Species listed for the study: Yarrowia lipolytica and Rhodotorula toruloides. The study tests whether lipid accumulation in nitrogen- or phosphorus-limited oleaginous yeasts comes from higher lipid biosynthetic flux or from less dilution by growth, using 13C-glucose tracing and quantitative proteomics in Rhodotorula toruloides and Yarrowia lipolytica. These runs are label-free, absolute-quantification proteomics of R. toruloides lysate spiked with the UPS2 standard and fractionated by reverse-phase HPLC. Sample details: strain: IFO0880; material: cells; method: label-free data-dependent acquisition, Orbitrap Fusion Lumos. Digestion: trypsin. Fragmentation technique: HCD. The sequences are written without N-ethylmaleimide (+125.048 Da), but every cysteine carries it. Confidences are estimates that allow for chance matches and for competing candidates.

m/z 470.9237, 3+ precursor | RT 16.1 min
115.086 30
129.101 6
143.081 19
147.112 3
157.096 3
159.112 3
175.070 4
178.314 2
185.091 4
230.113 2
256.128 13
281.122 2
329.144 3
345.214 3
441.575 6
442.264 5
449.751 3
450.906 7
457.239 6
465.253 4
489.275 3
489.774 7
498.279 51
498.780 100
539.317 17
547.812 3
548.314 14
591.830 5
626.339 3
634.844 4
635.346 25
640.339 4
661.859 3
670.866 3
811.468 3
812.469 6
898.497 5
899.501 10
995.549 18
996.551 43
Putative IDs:
1) AASSVPSGSKPPPTK: 99%
Formula: C61H103N17O21; Calculated mass: 1409.7514 Da; Error: -1.5 ppm; Bonds covered: 10 of 14; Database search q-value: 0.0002; Observed mass: 1409.749 Da; Order not fixed by the main ion series: G8-K10, P13-T14
Peak labels:
147.112: y1
345.214: y3
442.264: y4
539.317: y5
811.468: y8
898.497: y9
449.751: y9 2+
995.549: y10
498.279: y10 2+
547.812: y11 2+
634.844: y13 2+
143.081: b2
230.113: b3
129.101: y1-H2O
489.275: y10-H2O 2+
115.086: a2
157.096: int(PS-CO)
175.070: int(SS)
185.091: int(PS)
329.144: int(PSGS)
457.239: int(PSGSK)